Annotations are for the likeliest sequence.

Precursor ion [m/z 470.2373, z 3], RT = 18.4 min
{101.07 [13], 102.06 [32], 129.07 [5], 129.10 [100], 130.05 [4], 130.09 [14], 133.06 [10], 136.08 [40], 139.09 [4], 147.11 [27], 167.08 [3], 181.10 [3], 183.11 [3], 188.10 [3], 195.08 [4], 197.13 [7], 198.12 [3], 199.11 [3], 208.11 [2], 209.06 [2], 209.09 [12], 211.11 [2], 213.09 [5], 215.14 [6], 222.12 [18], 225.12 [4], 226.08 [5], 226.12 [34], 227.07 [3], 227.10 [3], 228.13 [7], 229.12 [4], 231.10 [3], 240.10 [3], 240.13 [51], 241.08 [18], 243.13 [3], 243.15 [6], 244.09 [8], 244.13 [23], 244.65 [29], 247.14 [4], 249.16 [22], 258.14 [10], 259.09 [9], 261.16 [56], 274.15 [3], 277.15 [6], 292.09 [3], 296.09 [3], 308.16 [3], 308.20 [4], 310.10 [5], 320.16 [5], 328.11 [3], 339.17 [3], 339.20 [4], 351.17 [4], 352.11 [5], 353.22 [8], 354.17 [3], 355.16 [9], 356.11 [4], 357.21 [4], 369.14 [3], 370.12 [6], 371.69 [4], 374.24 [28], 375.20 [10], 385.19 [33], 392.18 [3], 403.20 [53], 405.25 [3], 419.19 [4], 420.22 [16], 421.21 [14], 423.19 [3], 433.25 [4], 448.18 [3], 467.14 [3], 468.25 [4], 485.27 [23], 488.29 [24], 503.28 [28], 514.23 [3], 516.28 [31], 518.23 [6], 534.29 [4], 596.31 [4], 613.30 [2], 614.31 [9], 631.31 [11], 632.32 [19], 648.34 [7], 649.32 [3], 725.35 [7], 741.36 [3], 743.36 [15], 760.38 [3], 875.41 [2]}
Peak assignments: 147.11 y1, 261.16 y2, 374.24 y3, 503.28 y4, 632.32 y5, 760.38 y6, 875.41 y7, 258.14 b2, 421.21 b3, 211.11 b3^2+, 534.29 b4, 649.32 b5, 129.10 y1-H2O, 130.09 y1-NH3, 243.15 y2-H2O, 244.13 y2-NH3, 357.21 y3-NH3, 485.27 y4-H2O, 614.31 y5-H2O, 743.36 y6-NH3, 371.69 y6-H2O^2+, 240.13 b2-H2O, 403.20 b3-H2O, 516.28 b4-H2O, 631.31 b5-H2O, 102.06 a1, 215.14 internal EL-CO, 225.12 internal EL-H2O, 228.13 internal LN, 229.12 internal ID, 231.10 internal EE-CO, 241.08 internal EE-H2O, 243.13 internal EL, 244.09 internal DQ, 249.16 internal YI-CO, 259.09 internal EE, 277.15 internal YI, 392.18 internal YID, 405.25 internal KYI, 101.07 imm(Q), 136.08 imm(Y)
First choice: EKYIDQEELNK
Confidence in the match: 0.99
PTMs: none
Elemental formula: C61H97N15O23
Calculated monoisotopic mass: 1407.6882 Da
Share of listed intensity explained: 65%
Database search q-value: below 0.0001
Measured neutral mass: 1407.690 Da

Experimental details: Sample: Mus musculus. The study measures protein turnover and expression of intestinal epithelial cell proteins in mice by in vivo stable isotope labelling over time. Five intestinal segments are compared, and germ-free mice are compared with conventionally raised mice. Experimental condition: fraction: SAX fraction pH 3. Proteins were proteolysed with trypsin. Fragmentation by HCD.